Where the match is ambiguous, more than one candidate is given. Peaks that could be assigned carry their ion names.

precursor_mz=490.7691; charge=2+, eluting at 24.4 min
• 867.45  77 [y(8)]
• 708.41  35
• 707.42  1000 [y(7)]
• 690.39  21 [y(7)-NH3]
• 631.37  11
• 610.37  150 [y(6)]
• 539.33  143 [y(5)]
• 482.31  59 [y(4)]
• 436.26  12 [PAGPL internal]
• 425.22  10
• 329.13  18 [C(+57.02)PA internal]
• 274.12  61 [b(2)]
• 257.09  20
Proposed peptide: IC(+57.02)PAGPLPR
Estimated probability: 0.99
Could also be: nothing close
Modified residues: carbamidomethylation on C2
Chemical formula: C43H73N13O11S
Monoisotopic mass: 979.5273 Da
Precursor error: -3.7 ppm
Bonds covered: 5 of 8
From protein: Phosphatidylglycerol--prolipoprotein diacylglyceryl transferase (lgt, B8GZV6)
Organism: Caulobacter vibrioides
Stretches of unproven order: P6-R9

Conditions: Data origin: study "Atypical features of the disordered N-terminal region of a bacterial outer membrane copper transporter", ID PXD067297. The sample was prepared from Caulobacter vibrioides NA1000. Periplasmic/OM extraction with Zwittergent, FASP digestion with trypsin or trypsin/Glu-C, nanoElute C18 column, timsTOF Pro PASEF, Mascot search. Experimental condition: strain: NA1000; medium: PYE. Enzyme: trypsin. Instrument: timsTOF Pro.